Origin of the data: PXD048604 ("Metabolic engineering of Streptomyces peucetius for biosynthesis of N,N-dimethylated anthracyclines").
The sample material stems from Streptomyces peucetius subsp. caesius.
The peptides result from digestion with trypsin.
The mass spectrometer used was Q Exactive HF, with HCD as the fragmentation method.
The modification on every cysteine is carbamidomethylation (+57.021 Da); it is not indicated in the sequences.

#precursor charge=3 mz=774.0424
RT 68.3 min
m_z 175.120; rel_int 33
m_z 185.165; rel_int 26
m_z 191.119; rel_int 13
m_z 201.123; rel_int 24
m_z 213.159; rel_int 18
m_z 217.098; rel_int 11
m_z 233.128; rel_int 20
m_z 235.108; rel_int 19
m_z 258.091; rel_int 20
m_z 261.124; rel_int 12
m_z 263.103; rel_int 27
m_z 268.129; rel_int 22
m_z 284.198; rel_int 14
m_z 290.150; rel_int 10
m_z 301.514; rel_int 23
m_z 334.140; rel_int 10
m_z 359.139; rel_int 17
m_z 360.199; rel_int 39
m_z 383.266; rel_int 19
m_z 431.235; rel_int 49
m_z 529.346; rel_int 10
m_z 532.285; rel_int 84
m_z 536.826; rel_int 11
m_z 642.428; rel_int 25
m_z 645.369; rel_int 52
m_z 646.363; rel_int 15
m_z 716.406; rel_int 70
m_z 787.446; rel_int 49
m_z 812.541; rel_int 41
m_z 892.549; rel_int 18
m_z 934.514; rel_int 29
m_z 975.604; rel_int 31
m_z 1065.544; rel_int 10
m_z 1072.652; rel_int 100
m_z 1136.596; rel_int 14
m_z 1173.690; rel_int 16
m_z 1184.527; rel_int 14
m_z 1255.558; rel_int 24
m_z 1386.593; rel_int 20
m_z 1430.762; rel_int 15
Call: FDADEVAGHLEAMFAALTAGGAR
How sure: high
PTMs: none
Calculated mass: 2319.0954 Da
Precursor mass error: +4.3 ppm
Intensity explained: 52%
Bond coverage: 12 of 22
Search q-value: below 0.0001
Neutral mass: 2319.105 Da
Fragment ions:
m_z 175.120; rel_int 33; ann y1+
m_z 185.165; rel_int 26; ann unassigned
m_z 191.119; rel_int 13; ann unassigned
m_z 201.123; rel_int 24; ann unassigned
m_z 213.159; rel_int 18; ann unassigned
m_z 217.098; rel_int 11; ann unassigned
m_z 233.128; rel_int 20; ann unassigned
m_z 235.108; rel_int 19; ann a2+
m_z 258.091; rel_int 20; ann unassigned
m_z 261.124; rel_int 12; ann unassigned
m_z 263.103; rel_int 27; ann b2+
m_z 268.129; rel_int 22; ann unassigned
m_z 284.198; rel_int 14; ann unassigned
m_z 290.150; rel_int 10; ann int FAA
m_z 301.514; rel_int 23; ann unassigned
m_z 334.140; rel_int 10; ann b3+
m_z 359.139; rel_int 17; ann unassigned
m_z 360.199; rel_int 39; ann y4+
m_z 383.266; rel_int 19; ann unassigned
m_z 431.235; rel_int 49; ann y5+
m_z 529.346; rel_int 10; ann unassigned
m_z 532.285; rel_int 84; ann y6+
m_z 536.826; rel_int 11; ann unassigned
m_z 642.428; rel_int 25; ann unassigned
m_z 645.369; rel_int 52; ann y7+
m_z 646.363; rel_int 15; ann unassigned
m_z 716.406; rel_int 70; ann y8+
m_z 787.446; rel_int 49; ann y9+
m_z 812.541; rel_int 41; ann unassigned
m_z 892.549; rel_int 18; ann unassigned
m_z 934.514; rel_int 29; ann y10+
m_z 975.604; rel_int 31; ann unassigned
m_z 1065.544; rel_int 10; ann y11+
m_z 1072.652; rel_int 100; ann unassigned
m_z 1136.596; rel_int 14; ann y12+
m_z 1173.690; rel_int 16; ann unassigned
m_z 1184.527; rel_int 14; ann b11+
m_z 1255.558; rel_int 24; ann b12+
m_z 1386.593; rel_int 20; ann b13+
m_z 1430.762; rel_int 15; ann unassigned